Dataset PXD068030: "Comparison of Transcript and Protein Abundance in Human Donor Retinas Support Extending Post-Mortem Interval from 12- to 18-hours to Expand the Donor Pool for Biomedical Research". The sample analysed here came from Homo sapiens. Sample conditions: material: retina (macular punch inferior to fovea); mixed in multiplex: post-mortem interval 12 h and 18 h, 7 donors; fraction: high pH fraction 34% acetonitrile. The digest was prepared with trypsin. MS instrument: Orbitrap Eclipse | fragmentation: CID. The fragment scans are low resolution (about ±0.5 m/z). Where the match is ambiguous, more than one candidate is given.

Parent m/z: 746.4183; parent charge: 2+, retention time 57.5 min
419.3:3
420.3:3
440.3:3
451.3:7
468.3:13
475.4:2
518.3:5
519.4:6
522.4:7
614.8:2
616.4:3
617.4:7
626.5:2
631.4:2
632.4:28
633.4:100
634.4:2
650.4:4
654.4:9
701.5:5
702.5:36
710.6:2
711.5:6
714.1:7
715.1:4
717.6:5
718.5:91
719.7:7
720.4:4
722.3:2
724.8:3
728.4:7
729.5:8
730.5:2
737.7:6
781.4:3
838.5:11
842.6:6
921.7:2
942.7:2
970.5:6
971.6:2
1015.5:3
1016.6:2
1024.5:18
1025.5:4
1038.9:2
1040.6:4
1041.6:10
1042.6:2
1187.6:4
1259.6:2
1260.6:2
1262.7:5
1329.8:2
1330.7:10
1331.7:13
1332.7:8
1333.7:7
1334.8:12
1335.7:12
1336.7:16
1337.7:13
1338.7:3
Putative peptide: (tmtpro)-YWGMQAK(tmtpro)
Posterior probability: 0.99
Monoisotopic mass: 1490.8201 Da | Error: +1.3 ppm | Backbone bonds with an ion: 6 of 6 | Source protein: Membrane-associated phosphatidylinositol transfer protein 1 (PITPNM1, O00562) | Location: 199-205 | Measured neutral mass: 1490.822 Da
Assigned peaks:
a1 440.3
y1 451.3
b1 468.3
y2 522.4
a2 626.5
y3-H2O 632.4
y3-NH3 633.4
y3-NH3 isotope 634.4
y3 650.4
b2 654.4
b3 711.5
y4 781.4
y5 838.5
b4 842.6
b5 970.5
b5 isotope 971.6
y6 1024.5
y6 isotope 1025.5
b6 1041.6
b6 isotope 1042.6